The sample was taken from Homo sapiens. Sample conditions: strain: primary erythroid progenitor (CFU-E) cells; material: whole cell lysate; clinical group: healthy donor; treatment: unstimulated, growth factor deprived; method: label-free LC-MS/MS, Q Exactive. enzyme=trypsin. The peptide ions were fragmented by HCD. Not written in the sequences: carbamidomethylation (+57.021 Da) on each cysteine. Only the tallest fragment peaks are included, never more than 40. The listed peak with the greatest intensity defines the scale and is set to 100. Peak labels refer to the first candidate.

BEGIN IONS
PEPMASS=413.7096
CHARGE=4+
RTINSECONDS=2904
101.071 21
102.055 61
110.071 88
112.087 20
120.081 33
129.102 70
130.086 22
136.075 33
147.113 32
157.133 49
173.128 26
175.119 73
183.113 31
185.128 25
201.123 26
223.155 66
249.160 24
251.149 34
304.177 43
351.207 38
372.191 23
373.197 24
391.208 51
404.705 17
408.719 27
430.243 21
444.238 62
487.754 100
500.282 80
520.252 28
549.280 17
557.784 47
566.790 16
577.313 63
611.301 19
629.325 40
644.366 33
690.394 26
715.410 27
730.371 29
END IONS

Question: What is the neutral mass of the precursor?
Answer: 1650.809 Da; that is (m/z − 1.00728) times 4.

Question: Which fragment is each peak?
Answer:
mz,ion
487.754,y8^2
175.119,y1
444.238,y7^2
102.055,immonium E
391.208,b3
557.784,y10-18^2
304.177,b2
351.207,y5^2
120.081,immonium F
520.252,b4
408.719,y6^2
373.197,b3-18
101.071,immonium Q
112.087,immonium R-17
566.790,y10^2

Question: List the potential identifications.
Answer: RFSEGTSADREIQR [0.99]

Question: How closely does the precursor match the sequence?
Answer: Error +1.1 ppm vs. calculated m/z 413.7091.

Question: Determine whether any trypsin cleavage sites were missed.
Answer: Cleavage was missed after R1 and R10, for a total of 2.

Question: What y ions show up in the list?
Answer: y1, y5, y6, y7, y8 and y10.

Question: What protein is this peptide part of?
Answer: 26S proteasome regulatory subunit 10B (PSMC6, P62333), residues 242 to 255.